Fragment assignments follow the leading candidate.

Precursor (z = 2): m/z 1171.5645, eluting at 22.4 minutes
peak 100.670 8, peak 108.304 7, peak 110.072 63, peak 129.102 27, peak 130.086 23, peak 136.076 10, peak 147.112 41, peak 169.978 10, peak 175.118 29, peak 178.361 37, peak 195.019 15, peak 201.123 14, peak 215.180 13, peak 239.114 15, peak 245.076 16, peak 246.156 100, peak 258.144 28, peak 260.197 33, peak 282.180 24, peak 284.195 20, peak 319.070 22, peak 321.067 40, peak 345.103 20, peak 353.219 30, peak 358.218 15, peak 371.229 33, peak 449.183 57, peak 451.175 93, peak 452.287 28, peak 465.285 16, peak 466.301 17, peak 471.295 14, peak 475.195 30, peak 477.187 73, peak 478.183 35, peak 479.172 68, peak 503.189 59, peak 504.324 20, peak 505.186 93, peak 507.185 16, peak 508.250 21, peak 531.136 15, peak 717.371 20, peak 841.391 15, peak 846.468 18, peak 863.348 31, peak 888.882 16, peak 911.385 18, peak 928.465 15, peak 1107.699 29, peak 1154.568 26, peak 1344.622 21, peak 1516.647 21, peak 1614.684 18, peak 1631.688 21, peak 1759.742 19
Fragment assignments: {"immonium Y": 136.076, "y1": 175.118, "b2": 201.123, "y2": 246.156, "int(SVA)": 258.144, "b3-H2O": 282.180, "int(VAL)": 284.195, "b4-H2O": 353.219, "b4": 371.229, "b5-H2O": 466.301, "y4": 508.250, "y8": 928.465, "y12": 1344.622, "y14": 1516.647, "y15-NH3": 1614.684, "y15": 1631.688, "y16": 1759.742}
Sequence: LSVALVQDGDNTNSSGYIFDAR
Estimated probability: 90%
PTMs: none; Molecular formula: C100H156N28O37; Theoretical neutral mass: 2341.1186 Da; Error: -1.8 ppm; Explained intensity: 27%; Bond coverage: 10 of 21; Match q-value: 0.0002; Organism: Vibrio cholerae; Observed mass: 2341.114 Da; Stretches of unproven order: L1-S2, V3-A4, L5-V6, G9-D10, N11-S14, S15-I18, F19-D20

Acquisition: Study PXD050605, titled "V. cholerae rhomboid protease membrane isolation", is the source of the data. The sample material stems from Vibrio cholerae O1 biovar El Tor str. N16961. Cells lysed by French Press, membranes pelleted by ultracentrifugation, SDS-PAGE gel cut into 10 bands, in-gel trypsin digestion, nanoLC-MS/MS on Orbitrap Fusion Lumos, data-dependent acquisition. Sample conditions: strain: N16961; material: membrane fraction; fraction: gel band 10. Enzyme: trypsin. Measured on Orbitrap Fusion Lumos.